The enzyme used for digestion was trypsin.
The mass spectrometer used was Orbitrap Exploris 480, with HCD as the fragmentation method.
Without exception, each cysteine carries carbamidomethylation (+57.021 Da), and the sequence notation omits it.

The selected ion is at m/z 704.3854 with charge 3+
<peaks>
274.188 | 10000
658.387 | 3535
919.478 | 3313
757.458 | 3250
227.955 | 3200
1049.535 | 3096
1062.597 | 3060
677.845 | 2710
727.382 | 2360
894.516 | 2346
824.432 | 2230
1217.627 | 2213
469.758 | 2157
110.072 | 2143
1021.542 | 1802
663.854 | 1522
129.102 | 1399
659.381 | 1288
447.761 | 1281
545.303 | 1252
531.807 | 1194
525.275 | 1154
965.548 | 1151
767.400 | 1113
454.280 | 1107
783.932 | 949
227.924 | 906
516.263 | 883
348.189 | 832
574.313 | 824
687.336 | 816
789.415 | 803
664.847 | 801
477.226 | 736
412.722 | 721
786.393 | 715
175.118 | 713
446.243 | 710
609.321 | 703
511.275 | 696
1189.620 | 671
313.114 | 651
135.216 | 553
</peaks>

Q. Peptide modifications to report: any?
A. None.

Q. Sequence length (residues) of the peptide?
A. It contains 20 residues.

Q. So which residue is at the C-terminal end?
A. R, arginine.

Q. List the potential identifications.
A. PSRLPSEGPQPAHVIVGDVR
Probability correct: 0.99
Also possible: none found

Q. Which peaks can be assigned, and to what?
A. 175.118 y1; 274.188 y2; 446.243 y4; 545.303 y5; 658.387 y6; 757.458 y7; 894.516 y8; 447.761 y8++; 965.548 y9; 1062.597 y10; 531.807 y10++; 454.280 b4; 767.400 b7; 824.432 b8; 412.722 b8++; 1049.535 b10; 525.275 b10++; 1217.627 b12; 609.321 b12++; 677.845 b13++; 727.382 b14++; 783.932 b15++; 919.478 b18++; 516.263 b10-H2O++; 1021.542 a10; 110.072 immonium H

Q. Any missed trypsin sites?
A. 1 missed: after R3.

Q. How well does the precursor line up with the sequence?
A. By calculation the m/z is 704.3834, which means an error of +2.9 ppm.

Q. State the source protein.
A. Flavin reductase (NADPH) isoform X1 (Blvrb, A0AAX6SBE4, Heterocephalus glaber), residues 37 to 56; the same sequence is also encoded elsewhere (other genes: 1).

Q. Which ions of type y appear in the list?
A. y1, y2, y4, y5, y6, y7, y8, y9 and y10.